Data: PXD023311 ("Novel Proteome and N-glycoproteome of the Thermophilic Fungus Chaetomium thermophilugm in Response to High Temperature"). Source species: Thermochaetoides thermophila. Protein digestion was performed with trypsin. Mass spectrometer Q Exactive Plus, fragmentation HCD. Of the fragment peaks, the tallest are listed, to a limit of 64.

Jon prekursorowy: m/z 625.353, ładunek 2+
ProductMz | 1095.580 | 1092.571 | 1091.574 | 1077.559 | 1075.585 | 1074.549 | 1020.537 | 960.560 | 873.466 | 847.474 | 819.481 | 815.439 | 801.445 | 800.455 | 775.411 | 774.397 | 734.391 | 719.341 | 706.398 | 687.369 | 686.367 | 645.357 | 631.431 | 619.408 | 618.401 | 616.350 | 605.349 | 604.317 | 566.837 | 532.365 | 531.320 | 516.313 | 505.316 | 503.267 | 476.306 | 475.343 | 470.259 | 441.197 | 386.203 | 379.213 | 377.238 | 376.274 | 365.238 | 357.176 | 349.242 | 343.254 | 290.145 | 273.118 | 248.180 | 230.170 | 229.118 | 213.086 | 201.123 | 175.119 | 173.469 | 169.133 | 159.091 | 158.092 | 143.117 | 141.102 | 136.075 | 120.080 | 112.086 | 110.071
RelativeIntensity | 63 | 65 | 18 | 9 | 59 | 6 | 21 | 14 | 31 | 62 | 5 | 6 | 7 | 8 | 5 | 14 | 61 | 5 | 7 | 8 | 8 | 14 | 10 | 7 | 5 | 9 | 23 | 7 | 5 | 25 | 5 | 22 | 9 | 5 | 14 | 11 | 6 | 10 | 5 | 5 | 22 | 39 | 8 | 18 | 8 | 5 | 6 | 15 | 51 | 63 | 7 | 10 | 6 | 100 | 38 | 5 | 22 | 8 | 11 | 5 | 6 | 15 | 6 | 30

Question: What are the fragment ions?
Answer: 175.119 -> y1 +R, 290.145 -> y2 +D, 516.313 -> y4 +LI, 645.357 -> y5 +E, 774.397 -> y6 +E, 873.466 -> y7 +V, 377.238 -> b1 +[TMT6plex]-F, 476.306 -> b2 +V, 605.349 -> b3 +E, 734.391 -> b4 +E, 847.474 -> b5 +L, 960.560 -> b6 +I, 1075.585 -> b7 +D, 158.092 -> y1-NH3, 273.118 -> y2-NH3, 386.203 -> y3-NH3, 349.242 -> a1, 706.398 -> a4, 819.481 -> a5, 616.350 -> precursor-H2O++, 201.123 -> internal VE-CO, 229.118 -> internal VE, 112.086 -> immonium R-NH3, 120.080 -> immonium F, 230.170 -> intact tag

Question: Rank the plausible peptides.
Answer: [TMT6plex]-FVEELIDR - 99%

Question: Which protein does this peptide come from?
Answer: Citrate synthase (CTHT_0008530, G0S029, Chaetomium thermophilum), residues 159 to 166.

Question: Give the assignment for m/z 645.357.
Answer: You are looking at y5 at m/z 645.357, which corresponds to the last 5 residues (ELIDR), charge 1+.